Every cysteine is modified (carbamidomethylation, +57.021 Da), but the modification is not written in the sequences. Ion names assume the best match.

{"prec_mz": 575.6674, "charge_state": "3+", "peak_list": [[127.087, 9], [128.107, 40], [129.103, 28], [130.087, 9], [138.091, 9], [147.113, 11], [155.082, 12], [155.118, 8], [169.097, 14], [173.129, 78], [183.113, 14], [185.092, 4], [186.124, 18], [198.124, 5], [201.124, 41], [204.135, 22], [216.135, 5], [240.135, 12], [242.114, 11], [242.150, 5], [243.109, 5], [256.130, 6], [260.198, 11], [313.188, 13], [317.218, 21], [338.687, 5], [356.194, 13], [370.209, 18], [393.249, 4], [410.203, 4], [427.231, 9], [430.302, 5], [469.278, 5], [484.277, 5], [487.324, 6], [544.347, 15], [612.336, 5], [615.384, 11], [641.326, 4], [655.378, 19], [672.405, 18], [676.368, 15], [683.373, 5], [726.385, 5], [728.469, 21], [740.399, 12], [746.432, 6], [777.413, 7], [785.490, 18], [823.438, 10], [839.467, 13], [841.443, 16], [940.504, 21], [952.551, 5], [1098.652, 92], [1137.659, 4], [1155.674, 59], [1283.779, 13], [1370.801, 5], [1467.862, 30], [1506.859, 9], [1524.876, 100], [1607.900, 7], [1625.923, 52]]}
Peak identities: nothing assigned
Ranking: no reliable match
Observed mass: 1723.980 Da

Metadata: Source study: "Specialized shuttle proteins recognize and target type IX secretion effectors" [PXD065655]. Sample from Flavobacterium johnsoniae. Sample conditions: strain: CJ1827 (streptomycin-resistant derivative of ATCC 17061); material: cell lysate; medium: Casitone Yeast Extract (CYE); extract: anti-GFP co-immunoprecipitation after DSSO cross-linking. Peptides were generated by digestion with trypsin. The mass spectrometer used for acquisition was Q Exactive Plus. These are deconvoluted peaks, so an ion of higher charge, the precursor included, can appear at its 1+ m/z.